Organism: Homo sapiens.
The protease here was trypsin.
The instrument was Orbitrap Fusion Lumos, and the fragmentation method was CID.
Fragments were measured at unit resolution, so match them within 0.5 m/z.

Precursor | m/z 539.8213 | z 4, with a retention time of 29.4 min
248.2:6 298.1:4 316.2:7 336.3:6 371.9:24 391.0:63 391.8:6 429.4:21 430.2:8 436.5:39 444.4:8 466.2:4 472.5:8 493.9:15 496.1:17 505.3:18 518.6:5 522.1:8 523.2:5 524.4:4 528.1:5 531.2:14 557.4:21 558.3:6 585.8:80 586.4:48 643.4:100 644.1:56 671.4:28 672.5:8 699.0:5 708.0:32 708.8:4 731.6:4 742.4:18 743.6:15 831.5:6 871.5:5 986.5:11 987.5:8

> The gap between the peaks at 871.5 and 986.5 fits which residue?
Here the gap is 115.0, a match for aspartate (D) with its residue mass of 115.0.

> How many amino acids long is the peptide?
Length: 15 residues.

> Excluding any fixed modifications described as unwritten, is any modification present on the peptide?
Yes, it bears a TMT 6/10/11-plex tag on the N-terminus, oxidation on M10 and a TMT 6/10/11-plex tag on K15.

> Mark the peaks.
316.2 [y3^2] | 585.8 [y8^2] | 391.0 [y8^3] | 643.4 [y9^2] | 429.4 [y9^3] | 708.0 [y10^2] | 496.1 [y11^3] | 444.4 [b2] | 557.4 [b3] | 671.4 [b4] | 742.4 [b5] | 371.9 [b5^2] | 871.5 [b6] | 436.5 [b6^2] | 986.5 [b7] | 493.9 [b7^2] | 699.0 [y10-18^2] | 558.3 [b3 M+1] | 672.5 [b4 M+1] | 987.5 [b7 M+1]

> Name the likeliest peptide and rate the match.
[TMT6plex]-TLINAEDPPM[Oxidation]VVVRK[TMT6plex] (very high)

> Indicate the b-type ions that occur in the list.
b2, b3, b4, b5, b6 and b7.

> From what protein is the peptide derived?
Ras GTPase-activating-like protein IQGAP1 (IQGAP1, P46940), residues 857 to 871.

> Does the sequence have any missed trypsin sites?
1 found, after R14.